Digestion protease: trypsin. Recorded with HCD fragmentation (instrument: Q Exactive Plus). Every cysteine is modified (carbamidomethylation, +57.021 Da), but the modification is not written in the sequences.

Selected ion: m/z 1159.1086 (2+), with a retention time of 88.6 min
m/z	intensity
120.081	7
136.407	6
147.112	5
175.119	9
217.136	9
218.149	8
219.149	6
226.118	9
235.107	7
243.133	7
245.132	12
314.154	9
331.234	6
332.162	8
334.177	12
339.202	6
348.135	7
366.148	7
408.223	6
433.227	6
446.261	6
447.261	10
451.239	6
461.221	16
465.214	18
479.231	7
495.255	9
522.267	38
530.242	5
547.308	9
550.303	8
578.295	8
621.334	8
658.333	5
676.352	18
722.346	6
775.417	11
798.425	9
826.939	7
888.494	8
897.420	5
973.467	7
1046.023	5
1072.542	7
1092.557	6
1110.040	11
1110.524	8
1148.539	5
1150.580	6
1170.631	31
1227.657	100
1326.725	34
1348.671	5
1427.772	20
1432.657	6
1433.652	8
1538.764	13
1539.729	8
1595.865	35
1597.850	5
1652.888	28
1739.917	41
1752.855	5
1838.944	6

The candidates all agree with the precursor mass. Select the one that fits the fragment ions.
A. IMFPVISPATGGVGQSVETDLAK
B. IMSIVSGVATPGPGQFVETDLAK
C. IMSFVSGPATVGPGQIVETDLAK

Candidate C. The b and y ion matches total 8 for A, 9 for B and 22 for C.

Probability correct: 99%
Explained peaks: 120.081 -> imm(F), 147.112 -> y1+, 217.136 -> a2+, 218.149 -> y2+, 226.118 -> int GPA, 235.107 -> int SF, 245.132 -> b2+, 314.154 -> b3-H2O+, 331.234 -> y3+, 332.162 -> b3+, 334.177 -> int SFV, 348.135 -> int MSF-H2O, 366.148 -> int MSF, 446.261 -> y4+, 451.239 -> a4+, 461.221 -> b4-H2O+, 465.214 -> int MSFV, 479.231 -> b4+, 547.308 -> y5+, 550.303 -> a5+, 578.295 -> b5+, 658.333 -> y6-H2O+, 676.352 -> y6+, 722.346 -> b7+, 775.417 -> y7+, 798.425 -> y16++, 826.939 -> y17++, 888.494 -> y8+, 973.467 -> b10-H2O+, 1072.542 -> b11-H2O+, 1150.580 -> parent-NH3++, 1170.631 -> y11+, 1227.657 -> y12+, 1326.725 -> y13+, 1427.772 -> y14+, 1595.865 -> y16+, 1652.888 -> y17+, 1739.917 -> y18+